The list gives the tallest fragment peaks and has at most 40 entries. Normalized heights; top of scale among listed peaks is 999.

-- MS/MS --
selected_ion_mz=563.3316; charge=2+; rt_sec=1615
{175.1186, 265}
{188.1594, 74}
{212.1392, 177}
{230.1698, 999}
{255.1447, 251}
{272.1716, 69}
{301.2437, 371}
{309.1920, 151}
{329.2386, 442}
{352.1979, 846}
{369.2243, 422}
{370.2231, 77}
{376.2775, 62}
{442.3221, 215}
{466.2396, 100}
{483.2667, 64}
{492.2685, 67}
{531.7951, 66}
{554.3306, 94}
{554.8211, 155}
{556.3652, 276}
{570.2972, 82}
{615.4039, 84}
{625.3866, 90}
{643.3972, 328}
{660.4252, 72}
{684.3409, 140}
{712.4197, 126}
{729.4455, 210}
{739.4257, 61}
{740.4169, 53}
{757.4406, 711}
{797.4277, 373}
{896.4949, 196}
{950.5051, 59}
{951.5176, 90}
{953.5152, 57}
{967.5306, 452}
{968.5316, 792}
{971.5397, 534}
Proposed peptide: [TMT6plex]-VLNSNPPR
Confidence: 0.99
Modifications: a TMT 6/10/11-plex tag on the N-terminus | Formula: C46[13C]4H85N14[15N]O14 | Calculated mass: 1124.6505 Da | Mass error: -1.6 ppm | Matched intensity: 69% | Backbone bonds with an ion: 7 of 7 | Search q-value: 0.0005 | Protein's organism: Mus musculus | Measured neutral mass: 1124.649 Da | Residues whose order the peaks leave open: none
Peak assignments:
175.12  y1
272.17  y2
369.22  y3
483.27  y4
570.30  y5
684.34  y6
797.43  y7
329.24  b1
442.32  b2
556.37  b3
643.40  b4
757.44  b5
255.14  y2-17
352.20  y3-17
466.24  y4-17
625.39  b4-18
739.43  b5-18
740.42  b5-17
301.24  a1
615.40  a4
729.45  a5
554.33  precursor-18^2
554.82  precursor-17^2
230.17  tag ion

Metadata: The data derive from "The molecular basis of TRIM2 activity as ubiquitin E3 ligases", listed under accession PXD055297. Species listed for the study: Homo sapiens and Mus musculus. Sample details: method: TMT isobaric labelling, high pH reversed-phase fractionation, nanoLC-MS/MS DDA; fraction: fraction 10. The proteins had been digested by trypsin. Fragmented by HCD.